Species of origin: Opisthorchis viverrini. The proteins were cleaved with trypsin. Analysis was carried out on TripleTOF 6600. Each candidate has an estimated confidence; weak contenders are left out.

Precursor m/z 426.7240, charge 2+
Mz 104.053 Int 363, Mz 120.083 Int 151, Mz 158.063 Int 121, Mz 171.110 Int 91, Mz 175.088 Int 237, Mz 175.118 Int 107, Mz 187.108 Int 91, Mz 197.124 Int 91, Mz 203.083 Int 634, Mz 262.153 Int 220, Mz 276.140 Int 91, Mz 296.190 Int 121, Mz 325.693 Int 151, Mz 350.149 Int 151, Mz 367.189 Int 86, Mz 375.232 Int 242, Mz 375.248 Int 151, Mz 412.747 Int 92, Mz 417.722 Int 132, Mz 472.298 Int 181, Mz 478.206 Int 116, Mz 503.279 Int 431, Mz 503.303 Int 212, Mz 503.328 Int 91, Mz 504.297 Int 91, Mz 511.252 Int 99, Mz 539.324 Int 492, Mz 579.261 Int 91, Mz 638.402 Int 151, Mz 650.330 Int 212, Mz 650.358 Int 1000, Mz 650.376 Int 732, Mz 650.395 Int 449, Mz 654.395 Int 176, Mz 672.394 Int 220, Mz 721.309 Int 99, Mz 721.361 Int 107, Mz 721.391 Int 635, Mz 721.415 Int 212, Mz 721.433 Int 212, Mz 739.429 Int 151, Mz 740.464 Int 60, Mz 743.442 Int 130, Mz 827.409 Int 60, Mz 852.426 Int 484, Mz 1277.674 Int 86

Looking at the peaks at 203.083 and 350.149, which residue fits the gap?
Measured gap 147.066 versus residue mass 147.068: a match to phenylalanine (F).

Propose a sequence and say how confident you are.
MAFQISR (confidence 99%)

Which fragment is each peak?
104.053 M immonium, 120.083 F immonium, 175.088 a2+, 175.118 y1+, 203.083 b2+, 262.153 y2+, 350.149 b3+, 375.232 y3+, 417.722 prec-H2O++, 478.206 b4+, 503.279 y4+, 650.358 y5+, 721.391 y6+

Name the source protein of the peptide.
Dynein light chain type 1 (X801_02218, A0A1S8X594), residues 79 to 85.

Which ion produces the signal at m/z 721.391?
mz=721.391; ion=y6+; description=the last 6 residues (AFQISR), charge 1+

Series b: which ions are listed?
b2, b3 and b4.

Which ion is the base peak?
Ion: y5+. m/z: 650.358. Corresponds to the last 5 residues (FQISR), charge 1+.